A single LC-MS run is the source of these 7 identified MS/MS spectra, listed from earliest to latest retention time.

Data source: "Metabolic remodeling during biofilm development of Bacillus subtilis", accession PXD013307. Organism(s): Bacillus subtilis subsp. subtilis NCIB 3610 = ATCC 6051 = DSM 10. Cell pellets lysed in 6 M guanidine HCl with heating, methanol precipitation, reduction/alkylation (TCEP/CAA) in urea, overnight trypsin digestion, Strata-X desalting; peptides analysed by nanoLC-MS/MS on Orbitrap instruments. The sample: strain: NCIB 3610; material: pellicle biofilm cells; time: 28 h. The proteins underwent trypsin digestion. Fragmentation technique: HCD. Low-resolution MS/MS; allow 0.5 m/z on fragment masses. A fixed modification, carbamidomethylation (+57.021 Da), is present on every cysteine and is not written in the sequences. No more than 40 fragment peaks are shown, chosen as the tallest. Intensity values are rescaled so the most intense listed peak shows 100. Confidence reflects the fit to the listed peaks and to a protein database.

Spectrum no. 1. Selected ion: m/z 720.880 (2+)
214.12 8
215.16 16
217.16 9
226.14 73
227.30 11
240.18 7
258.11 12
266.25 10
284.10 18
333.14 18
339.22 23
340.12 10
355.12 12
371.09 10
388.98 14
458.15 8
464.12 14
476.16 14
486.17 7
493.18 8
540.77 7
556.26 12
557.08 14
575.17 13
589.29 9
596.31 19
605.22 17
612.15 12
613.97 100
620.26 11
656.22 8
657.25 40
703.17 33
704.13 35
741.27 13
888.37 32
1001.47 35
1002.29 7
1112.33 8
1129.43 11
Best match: TIPQLFEEQAHK
Confidence: confident
Molecular formula: C65H101N17O20 | Protein: Plipastatin synthase subunit B (ppsB, P39846) | Protein positions: 470-481
What each peak is: 215.16 b2 | 284.10 y2 or a3 | 355.12 y3 | 371.09 y6++ | 556.26 y9-H2O++ | 612.15 y5 | 613.97 y10++ | 741.27 y6 | 888.37 y7 | 1001.47 y8 | 1002.29 y8 M+1 | 1112.33 y9-NH3 | 1129.43 y9

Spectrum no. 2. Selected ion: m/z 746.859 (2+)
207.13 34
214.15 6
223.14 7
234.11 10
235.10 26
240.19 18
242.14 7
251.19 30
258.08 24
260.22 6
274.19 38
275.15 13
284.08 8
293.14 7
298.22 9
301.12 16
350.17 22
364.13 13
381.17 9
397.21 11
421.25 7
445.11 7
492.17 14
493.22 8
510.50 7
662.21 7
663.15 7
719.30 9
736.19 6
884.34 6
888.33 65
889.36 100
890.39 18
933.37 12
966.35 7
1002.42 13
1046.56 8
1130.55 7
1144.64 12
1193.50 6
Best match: AYEQIPEWSDVR
Confidence: confident
Molecular formula: C67H97N17O22 | Protein: 6-carboxyhexanoate--CoA ligase (bioW, P53559) | Protein positions: 112-123
What each peak is: 207.13 a2 | 235.10 b2 | 274.19 y2 | 364.13 b3 | 492.17 b4 | 662.21 y5 | 888.33 y7

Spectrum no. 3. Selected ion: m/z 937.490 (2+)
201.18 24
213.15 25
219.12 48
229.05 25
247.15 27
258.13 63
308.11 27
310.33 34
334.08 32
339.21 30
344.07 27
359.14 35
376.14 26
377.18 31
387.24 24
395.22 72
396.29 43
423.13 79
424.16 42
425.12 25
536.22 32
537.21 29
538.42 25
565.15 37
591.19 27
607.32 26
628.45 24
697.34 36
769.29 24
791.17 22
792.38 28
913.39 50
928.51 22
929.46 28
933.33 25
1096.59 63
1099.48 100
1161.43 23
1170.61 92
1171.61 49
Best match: TGVFADIAGESEGPAIALR
Confidence: fairly confident
Molecular formula: C82H132N22O28 | Protein: N-acetyl-L-cysteine deacetylase (sndA, O34980) | Protein positions: 83-101
What each peak is: 258.13 b3 | 359.14 y3 | 377.18 a4 | 387.24 b4-H2O | 591.19 b6 | 697.34 y7 | 913.39 y9 | 928.51 p-H2O++ | 1099.48 y11 | 1170.61 y12 | 1171.61 y12 M+1

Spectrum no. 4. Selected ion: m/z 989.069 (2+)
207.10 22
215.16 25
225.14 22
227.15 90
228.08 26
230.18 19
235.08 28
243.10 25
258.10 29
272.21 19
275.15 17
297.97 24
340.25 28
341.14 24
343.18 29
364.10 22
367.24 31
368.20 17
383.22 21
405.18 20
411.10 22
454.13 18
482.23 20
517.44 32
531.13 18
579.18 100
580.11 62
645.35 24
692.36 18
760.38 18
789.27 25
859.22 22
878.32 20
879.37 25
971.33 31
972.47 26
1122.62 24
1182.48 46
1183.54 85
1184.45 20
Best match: ILLASGSITYVVDKLEQK
Confidence: fairly confident
Molecular formula: C90H153N21O28 | Protein: HTH-type transcriptional regulator MhqR (mhqR, O31672) | Protein positions: 58-75
What each peak is: 227.15 b2 | 258.10 y2-NH3 | 275.15 y2 | 340.25 b3 | 383.22 a4 | 411.10 b4 | 517.44 y4 | 645.35 y5 | 760.38 y6 | 859.22 y7

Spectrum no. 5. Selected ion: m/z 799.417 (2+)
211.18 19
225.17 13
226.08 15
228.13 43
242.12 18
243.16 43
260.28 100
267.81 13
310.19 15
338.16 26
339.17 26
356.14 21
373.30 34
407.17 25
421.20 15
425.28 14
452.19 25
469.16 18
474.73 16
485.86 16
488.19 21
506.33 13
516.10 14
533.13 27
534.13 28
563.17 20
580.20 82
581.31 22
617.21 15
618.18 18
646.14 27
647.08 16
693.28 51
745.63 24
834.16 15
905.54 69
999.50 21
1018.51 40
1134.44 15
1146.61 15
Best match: (pyro)-QLLNQLCQEDIKI
Confidence: confident
Molecular formula: C69H116N18O23S | Protein: Probable nitronate monooxygenase (yrpB, O05413) | Protein positions: 335-347
What each peak is: 225.17 b2 | 242.12 y2-H2O | 243.16 y2-NH3 | 260.28 y2 | 310.19 a3 | 338.16 b3 | 356.14 y3-NH3 | 373.30 y3 | 452.19 b4 | 488.19 y4 | 563.17 b5-NH3 | 580.20 b5 | 581.31 b5 M+1 | 617.21 y5 | 693.28 b6 | 905.54 y7 | 1018.51 y8 | 1146.61 y9

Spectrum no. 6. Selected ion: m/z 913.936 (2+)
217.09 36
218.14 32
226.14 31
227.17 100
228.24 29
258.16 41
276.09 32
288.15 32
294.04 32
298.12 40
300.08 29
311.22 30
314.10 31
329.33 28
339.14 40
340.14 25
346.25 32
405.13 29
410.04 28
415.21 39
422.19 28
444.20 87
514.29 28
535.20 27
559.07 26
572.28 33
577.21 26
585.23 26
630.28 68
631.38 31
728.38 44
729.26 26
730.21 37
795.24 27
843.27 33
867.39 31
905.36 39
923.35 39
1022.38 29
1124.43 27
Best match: TPTDFDQVQMEIQFK
Confidence: confident
Molecular formula: C81H123N19O27S | Protein: Major biofilm matrix component (tasA, P54507) | Protein positions: 187-201
What each peak is: 276.09 y2-H2O | 294.04 y2 | 300.08 b3 | 405.13 y3-NH3 | 415.21 b4 | 422.19 y3 | 535.20 y4 | 795.24 y6 | 923.35 y7 | 1022.38 y8

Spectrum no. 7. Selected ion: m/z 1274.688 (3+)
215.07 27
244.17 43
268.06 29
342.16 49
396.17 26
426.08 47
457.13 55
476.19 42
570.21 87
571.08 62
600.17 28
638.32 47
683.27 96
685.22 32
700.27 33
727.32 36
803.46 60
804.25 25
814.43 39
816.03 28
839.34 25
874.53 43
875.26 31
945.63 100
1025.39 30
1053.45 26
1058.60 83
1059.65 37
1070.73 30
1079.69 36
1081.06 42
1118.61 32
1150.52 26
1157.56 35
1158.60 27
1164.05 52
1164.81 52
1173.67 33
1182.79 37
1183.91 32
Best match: EILDVIIKEEVVDPEDIDMLQDLVLAATNEALKK
Confidence: fairly confident
Molecular formula: C169H285N39O58S | Protein: Nucleoid-associated protein YaaK (yaaK, P24281) | Protein positions: 52-85
What each peak is: 215.07 a2 | 570.21 b5 | 683.27 b6 | 803.46 y7 | 874.53 y8 | 945.63 y9 | 1053.45 b9 | 1058.60 y10 | 1059.65 y10 M+1 | 1150.52 y31-H2O+++ | 1157.56 y11 | 1158.60 y11 M+1 | 1164.05 y21++ | 1182.79 b10 | 1183.91 b10 M+1